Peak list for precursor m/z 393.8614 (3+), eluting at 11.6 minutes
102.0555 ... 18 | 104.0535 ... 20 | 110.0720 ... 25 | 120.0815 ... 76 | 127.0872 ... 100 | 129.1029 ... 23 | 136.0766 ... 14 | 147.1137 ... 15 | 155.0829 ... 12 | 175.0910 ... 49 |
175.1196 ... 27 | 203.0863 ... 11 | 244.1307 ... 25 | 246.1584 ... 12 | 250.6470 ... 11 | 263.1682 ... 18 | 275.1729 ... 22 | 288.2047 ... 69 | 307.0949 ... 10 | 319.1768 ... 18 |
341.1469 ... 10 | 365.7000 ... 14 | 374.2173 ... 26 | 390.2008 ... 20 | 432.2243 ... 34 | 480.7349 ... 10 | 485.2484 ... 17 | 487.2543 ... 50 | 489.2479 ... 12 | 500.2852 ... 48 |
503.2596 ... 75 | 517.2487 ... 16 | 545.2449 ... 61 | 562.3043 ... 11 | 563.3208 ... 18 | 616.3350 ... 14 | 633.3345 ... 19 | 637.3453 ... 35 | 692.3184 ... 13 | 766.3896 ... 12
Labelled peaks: 175.1196 = y1 +R | 288.2047 = y2 +L | 500.2852 = y4 +PD | 250.6470 = y4²⁺ | 637.3453 = y5 +H | 319.1768 = y5²⁺ | 766.3896 = y6 +E | 432.2243 = y7²⁺ +P | 489.2479 = y8²⁺ +N | 203.0863 = b2 +AM | 480.7349 = y8-NH3²⁺ | 175.0910 = a2 | 341.1469 = internal NPE | 102.0555 = Imm-E | 104.0535 = Imm-M | 110.0720 = Imm-H
Possible sequences:
#1 AMNPEHPDLR (prob. 99%)
Modified residues: none
Calculated monoisotopic mass: 1178.5502 Da
Mass error: +10.3 ppm
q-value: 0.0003
Precursor neutral mass: 1178.562 Da

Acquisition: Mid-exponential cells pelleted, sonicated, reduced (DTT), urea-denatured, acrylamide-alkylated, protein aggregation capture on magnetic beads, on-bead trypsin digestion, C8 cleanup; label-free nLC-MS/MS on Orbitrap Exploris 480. Sample conditions: material: cells; genotype: wild type; treatment: electron donor: ethanol; dose: 20 mM; medium: sulfate basal medium with cobalt and vitamin B12; time: mid-exponential phase. Peptides were generated by digestion with trypsin. MS2 spectra: HCD, acquired on Orbitrap Exploris 480.